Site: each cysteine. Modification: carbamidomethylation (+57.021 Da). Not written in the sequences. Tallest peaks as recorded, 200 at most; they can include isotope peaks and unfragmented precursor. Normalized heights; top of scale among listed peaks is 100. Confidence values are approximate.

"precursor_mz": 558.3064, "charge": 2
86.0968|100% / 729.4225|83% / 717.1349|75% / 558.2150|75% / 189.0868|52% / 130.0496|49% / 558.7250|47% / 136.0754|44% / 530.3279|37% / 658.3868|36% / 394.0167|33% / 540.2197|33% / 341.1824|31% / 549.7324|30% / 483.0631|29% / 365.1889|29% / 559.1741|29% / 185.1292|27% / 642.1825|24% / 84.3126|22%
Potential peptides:
- EGSIAQIIER - 0.90
Calculated monoisotopic mass: 1114.5982 Da; Precursor mass error: +0.0 ppm; Explained intensity: 29%; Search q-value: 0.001; Organism: Dictyostelium discoideum; Neutral mass: 1114.598 Da
Ion assignments: imm L/I = 86.0968 | y4 = 530.3279 | y5 = 658.3868 | y6 = 729.4225

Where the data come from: In terms of species, the sample is from Dictyostelium discoideum. Experimental condition: material: culture supernatant (secretome); treatment: starvation; time: 6 h; medium: phosphate buffer-sorbitol with 100 µM CaCl2. The proteins had been digested by trypsin. Which instrument? Q Exactive.